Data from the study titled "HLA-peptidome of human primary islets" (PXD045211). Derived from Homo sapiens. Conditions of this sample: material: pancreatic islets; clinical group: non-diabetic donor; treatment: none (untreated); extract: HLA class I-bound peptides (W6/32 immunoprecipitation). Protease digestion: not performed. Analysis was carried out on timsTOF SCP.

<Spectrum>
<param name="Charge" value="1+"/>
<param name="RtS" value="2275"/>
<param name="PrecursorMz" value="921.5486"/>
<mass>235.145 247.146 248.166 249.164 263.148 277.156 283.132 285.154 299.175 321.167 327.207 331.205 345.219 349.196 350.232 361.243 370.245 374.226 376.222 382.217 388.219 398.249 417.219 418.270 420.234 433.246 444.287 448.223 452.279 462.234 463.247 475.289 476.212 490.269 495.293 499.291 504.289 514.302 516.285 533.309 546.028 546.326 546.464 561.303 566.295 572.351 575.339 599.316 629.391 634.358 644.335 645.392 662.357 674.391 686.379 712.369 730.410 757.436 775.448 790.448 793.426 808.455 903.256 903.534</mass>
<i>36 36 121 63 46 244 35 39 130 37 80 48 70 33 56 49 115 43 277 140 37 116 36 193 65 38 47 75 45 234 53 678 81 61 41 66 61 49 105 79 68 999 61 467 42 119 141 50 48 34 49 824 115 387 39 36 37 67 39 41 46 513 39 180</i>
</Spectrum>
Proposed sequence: IYVAGGLTK
Reliability: 0.99
Also possible: n/a
Monoisotopic mass: 920.5331 Da
Precursor error: +8.9 ppm
Explained intensity: 66%
Protein's organism: Homo sapiens
Neutral mass: 920.541 Da
Annotated peaks:
248.17 y2
361.24 y3
418.27 y4
475.29 y5
546.33 y6
645.39 y7
808.46 y8
277.16 b2
376.22 b3
504.29 b5
561.30 b6
674.39 b7
775.45 b8
790.45 y8-H2O
757.44 b8-H2O
249.16 a2
533.31 a6
903.53 parent-H2O
285.15 internal VAGG
299.18 internal AGGL